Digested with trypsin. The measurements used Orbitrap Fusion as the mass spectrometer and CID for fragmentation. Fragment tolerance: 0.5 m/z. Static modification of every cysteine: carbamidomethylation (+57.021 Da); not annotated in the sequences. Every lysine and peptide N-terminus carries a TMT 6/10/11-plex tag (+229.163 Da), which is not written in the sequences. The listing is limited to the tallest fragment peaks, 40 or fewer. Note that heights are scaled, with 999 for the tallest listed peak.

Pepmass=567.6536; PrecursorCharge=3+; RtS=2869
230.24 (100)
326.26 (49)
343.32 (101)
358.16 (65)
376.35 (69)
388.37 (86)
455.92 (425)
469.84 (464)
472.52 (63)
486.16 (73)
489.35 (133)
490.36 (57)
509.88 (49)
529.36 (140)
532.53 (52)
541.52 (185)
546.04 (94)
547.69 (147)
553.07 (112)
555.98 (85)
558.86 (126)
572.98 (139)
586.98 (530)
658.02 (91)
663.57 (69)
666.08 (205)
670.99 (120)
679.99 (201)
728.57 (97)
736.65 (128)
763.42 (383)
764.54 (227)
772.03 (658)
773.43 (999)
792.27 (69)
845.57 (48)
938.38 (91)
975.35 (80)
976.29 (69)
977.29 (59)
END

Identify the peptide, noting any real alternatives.
MKGYPHWPAR - 0.99

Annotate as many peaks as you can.
326.26 (y3-NH3), 343.32 (y3), 388.37 (b3++), 469.84 (b4++), 486.16 (b8+++), 529.36 (y4), 586.98 (b6++), 670.99 (y9++ or b7-H2O++), 679.99 (b7++), 728.57 (b8++), 763.42 (y6), 764.54 (y6 isotope), 938.38 (b4)

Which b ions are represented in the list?
b3, b4, b6, b7 and b8.

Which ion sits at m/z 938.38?
The annotation at m/z 938.38 is b4, which stands for the first 4 residues (MKGY), charge 1+.

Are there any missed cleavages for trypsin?
The enzyme failed to cut after K2, giving a count of 1.

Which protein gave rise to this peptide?
PC4 and SFRS1-interacting protein (PSIP1, O75475), residues 15 to 24; the same sequence is also encoded elsewhere (other genes: 3).